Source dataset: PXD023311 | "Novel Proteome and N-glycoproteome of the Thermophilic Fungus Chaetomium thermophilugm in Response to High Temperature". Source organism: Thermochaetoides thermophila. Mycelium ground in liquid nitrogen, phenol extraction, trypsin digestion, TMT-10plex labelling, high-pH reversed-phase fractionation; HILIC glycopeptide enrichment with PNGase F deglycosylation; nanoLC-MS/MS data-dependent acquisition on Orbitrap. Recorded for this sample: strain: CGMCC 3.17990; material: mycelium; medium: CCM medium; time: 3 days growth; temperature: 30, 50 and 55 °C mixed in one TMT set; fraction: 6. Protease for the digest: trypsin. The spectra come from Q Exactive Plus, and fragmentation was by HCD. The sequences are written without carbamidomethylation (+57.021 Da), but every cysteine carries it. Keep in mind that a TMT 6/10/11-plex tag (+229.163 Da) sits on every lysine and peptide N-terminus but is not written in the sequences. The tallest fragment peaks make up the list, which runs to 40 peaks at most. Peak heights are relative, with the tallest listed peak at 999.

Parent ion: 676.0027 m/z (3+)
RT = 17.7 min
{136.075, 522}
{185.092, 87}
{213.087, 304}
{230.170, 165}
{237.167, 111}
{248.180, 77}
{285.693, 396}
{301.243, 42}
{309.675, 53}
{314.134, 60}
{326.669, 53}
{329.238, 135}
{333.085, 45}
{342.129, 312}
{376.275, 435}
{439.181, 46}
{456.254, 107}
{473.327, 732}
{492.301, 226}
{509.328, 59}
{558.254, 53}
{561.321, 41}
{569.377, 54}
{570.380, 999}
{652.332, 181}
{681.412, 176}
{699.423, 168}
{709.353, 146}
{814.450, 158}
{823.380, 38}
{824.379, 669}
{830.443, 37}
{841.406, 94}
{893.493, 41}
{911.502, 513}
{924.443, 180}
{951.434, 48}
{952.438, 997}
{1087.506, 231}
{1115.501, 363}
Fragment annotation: 136.08: Y immonium, 185.09: internal PD-CO, 213.09: internal PD, 230.17: intact tag, 237.17: y2++, 285.69: y3++, 301.24: a1+, 329.24: b1+, 333.09: internal CGD, 342.13: internal PDE, 376.28: y1+, 439.18: internal PDEP, 456.25: y6++, 473.33: y2+, 492.30: b2+, 570.38: y3+, 652.33: b3+, 681.41: y4-H2O+, 699.42: y4+, 709.35: b4+, 814.45: y5+, 824.38: b5+, 893.49: y6-H2O+, 911.50: y6+, 924.44: a6+, 952.44: b6+, 1087.51: a7+, 1115.50: b7+
Call: VYCGDQYPDEPPK (prob. 0.99)
Molecular formula: C85[13C]8H138N18[15N]2O28S
Precursor error: -2.8 ppm
Share of listed intensity explained: 93%
Bond coverage: 12 of 12
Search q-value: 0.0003
Organism: Chaetomium thermophilum
Precursor neutral mass: 2024.986 Da
Residues the ladder does not order: none